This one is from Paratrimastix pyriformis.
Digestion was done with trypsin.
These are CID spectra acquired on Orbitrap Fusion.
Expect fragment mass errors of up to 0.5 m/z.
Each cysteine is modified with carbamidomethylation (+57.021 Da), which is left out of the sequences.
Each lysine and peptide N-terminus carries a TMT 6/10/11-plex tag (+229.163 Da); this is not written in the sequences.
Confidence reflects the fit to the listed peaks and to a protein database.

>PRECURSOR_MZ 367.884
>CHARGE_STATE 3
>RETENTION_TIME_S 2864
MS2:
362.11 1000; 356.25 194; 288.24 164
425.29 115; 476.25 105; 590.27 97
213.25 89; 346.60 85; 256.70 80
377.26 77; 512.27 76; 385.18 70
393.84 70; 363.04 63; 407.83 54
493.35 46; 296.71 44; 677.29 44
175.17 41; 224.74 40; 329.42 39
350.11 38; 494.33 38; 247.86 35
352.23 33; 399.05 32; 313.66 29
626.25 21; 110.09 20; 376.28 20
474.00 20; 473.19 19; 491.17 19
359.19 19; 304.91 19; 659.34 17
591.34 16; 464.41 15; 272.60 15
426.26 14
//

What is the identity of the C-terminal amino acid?
Arginine, i.e. R.

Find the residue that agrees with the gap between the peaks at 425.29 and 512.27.
The distance between the peaks is 86.98, which fits the residue mass of serine (S), 87.03.

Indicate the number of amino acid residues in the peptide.
It contains 7 residues.

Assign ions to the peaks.
y1 (175.17); y2 (288.24); y3 (425.29); y3^2+ (213.25); y4 (512.27); y4^2+ (256.70); y5 (626.25); y5^2+ (313.66); b1 (377.26); b2 (476.25); b3 (590.27); b4 (677.29); b5^2+ (407.83); prec-H2O^3+ (362.11); imm H (110.09); y3 M+1 (426.26); b3 M+1 (591.34)

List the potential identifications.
{"FVNSHIR": 0.99}

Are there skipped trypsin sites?
None.

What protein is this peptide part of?
RNA helicase (PAPYR_24, A0ABQ8UVD2), residues 427 to 433.

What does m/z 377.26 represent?
Identity of m/z 377.26: b1 - the first residue (F), charge 1+.